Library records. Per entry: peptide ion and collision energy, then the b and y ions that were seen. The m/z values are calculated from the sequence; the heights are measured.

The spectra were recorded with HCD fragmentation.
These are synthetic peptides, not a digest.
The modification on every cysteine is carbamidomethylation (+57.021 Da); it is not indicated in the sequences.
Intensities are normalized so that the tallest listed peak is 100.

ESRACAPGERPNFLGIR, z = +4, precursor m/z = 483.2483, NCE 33
[175.119:8] (y1)
[302.629:2] (b5 2+)
[345.224:8] (y3)
[419.235:16] (y11 3+)
[458.309:2] (y4)
[486.791:5] (y8 2+)
[551.312:4] (y9 2+)
[579.823:39] (y10 2+)
[600.981:4] (y16 3+)
[604.251:8] (b5)
[628.349:100] (y11 2+)
[663.304:3] (b12 2+)
[663.867:2] (y12 2+)
[675.288:7] (b6)
[816.473:6] (y7)

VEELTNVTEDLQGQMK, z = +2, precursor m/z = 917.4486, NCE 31
[147.113:2] (y1)
[229.118:45] (b2)
[278.153:10] (y2)
[358.161:48] (b3)
[406.212:5] (y3)
[463.233:31] (y4)
[471.245:10] (b4)
[572.293:4] (b5)
[591.292:16] (y5)
[686.336:7] (b6)
[704.376:19] (y6)
[785.404:11] (b7)
[819.403:17] (y7)
[948.445:21] (y8)
[1049.493:100] (y9)
[1148.562:34] (y10)
[1262.604:26] (y11)
[1363.652:26] (y12)
[1476.736:5] (y13)

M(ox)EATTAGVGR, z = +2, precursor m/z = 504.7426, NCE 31
[175.119:5] (y1)
[232.140:11] (y2)
[277.085:49] (b2)
[331.209:4] (y3)
[348.122:35] (b3)
[388.230:32] (y4)
[449.170:5] (b4)
[459.267:38] (y5)
[560.315:52] (y6)
[661.363:95] (y7)
[732.400:100] (y8)
[861.442:19] (y9)

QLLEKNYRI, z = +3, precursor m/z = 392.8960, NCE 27
[132.102:14] (y1)
[242.150:2] (b2)
[288.203:15] (y2)
[347.206:36] (y5 2+)
[411.727:36] (y6 2+)
[451.266:61] (y3)
[468.269:54] (y7 2+)
[484.277:3] (b4)
[523.293:5] (b8 2+)
[524.811:9] (y8 2+)
[565.309:100] (y4)
[693.404:40] (y5)
[822.447:27] (y6)
[935.531:2] (y7)

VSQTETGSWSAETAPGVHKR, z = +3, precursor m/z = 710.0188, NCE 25
[187.108:9] (b2)
[315.166:4] (b3)
[416.214:3] (b4)
[545.257:3] (b5)
[576.810:3] (y11 2+)
[669.849:7] (y12 2+)
[693.415:15] (y6)
[713.365:4] (y13 2+)
[741.876:34] (y14 2+)
[764.453:3] (y7)
[792.400:51] (y15 2+)
[856.921:46] (y16 2+)
[865.500:3] (y8)
[907.445:100] (y17 2+)
[971.474:24] (y18 2+)
[1014.990:29] (y19 2+)
[1065.580:3] (y10)

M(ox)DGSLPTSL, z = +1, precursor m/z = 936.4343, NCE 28
[219.134:4] (y2)
[263.070:12] (b2)
[320.091:11] (b3)
[320.182:3] (y3)
[407.123:21] (b4)
[417.234:100] (y4)
[520.207:15] (b5)
[530.318:10] (y5)
[718.308:2] (b7)
[805.340:2] (b8)

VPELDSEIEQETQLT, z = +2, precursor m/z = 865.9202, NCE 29
[120.066:14] (y1)
[197.128:13] (b2)
[233.150:42] (y2)
[326.171:34] (b3)
[361.208:5] (y3)
[439.255:7] (b4)
[462.256:9] (y4)
[554.282:28] (b5)
[641.314:13] (b6)
[770.357:80] (b7)
[883.441:100] (b8)
[1012.483:85] (b9)
[1140.542:53] (b10)
[1269.584:39] (b11)
[1370.632:14] (b12)
[1498.691:13] (b13)

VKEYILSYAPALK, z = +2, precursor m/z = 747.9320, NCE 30
[147.113:13] (y1)
[228.171:43] (b2)
[260.197:12] (y2)
[331.234:2] (y3)
[357.213:40] (b3)
[428.287:89] (y4)
[499.324:27] (y5)
[520.277:16] (b4)
[534.292:14] (b9 2+)
[633.361:23] (b5)
[634.350:5] (y11 2+)
[662.387:23] (y6)
[698.398:54] (y12 2+)
[746.445:16] (b6)
[749.419:75] (y7)
[833.477:6] (b7)
[862.503:100] (y8)
[975.587:49] (y9)
[996.540:5] (b8)
[1067.577:13] (b9)
[1138.651:60] (y10)
[1235.667:7] (b11)
[1267.693:90] (y11)
[1348.751:3] (b12)

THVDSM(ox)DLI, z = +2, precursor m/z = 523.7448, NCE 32
[132.102:26] (y1)
[239.114:24] (b2)
[245.186:5] (y2)
[338.182:22] (b3)
[344.142:9] (b6 2+)
[401.655:10] (b7 2+)
[453.209:12] (b4)
[540.241:15] (b5)
[687.277:11] (b6)
[802.304:100] (b7)
[915.388:10] (b8)